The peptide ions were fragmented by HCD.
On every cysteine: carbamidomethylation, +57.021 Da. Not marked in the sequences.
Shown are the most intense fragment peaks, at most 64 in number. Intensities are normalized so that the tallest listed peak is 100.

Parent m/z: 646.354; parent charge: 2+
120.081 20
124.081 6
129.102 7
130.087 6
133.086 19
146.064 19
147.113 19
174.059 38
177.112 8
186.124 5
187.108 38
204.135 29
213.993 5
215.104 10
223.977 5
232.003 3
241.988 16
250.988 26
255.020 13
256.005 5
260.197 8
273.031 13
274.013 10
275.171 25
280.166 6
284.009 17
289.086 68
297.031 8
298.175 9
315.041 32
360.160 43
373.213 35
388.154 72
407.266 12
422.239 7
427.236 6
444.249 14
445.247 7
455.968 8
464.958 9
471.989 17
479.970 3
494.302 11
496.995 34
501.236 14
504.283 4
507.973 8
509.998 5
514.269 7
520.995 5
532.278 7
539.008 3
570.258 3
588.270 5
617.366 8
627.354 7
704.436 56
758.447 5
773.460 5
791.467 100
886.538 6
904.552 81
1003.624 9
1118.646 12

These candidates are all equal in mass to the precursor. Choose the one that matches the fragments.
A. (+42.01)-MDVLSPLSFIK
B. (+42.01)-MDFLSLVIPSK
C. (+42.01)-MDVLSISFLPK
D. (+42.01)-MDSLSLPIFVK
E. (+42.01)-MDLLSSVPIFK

Answer: A ((+42.01)-MDVLSPLSFIK).

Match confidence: very strong, 99%
Assignments: 120.081: imm. F, 129.102: y(1)-H2O, 130.087: y(1)-NH3, 146.064: a(1), 147.113: y(1), 174.059: b(1), 187.108: int DV-CO, 215.104: int DV, 260.197: y(2), 280.166: int LSP-H2O, 289.086: b(2), 298.175: int LSP, 360.160: a(3), 388.154: b(3), 407.266: y(3), 445.247: int PLSF, 494.302: y(4), 501.236: b(4), 570.258: b(5)-H2O, 588.270: b(5), 704.436: y(6), 773.460: y(7)-H2O, 791.467: y(7), 886.538: y(8)-H2O, 904.552: y(8), 1003.624: y(9), 1118.646: y(10)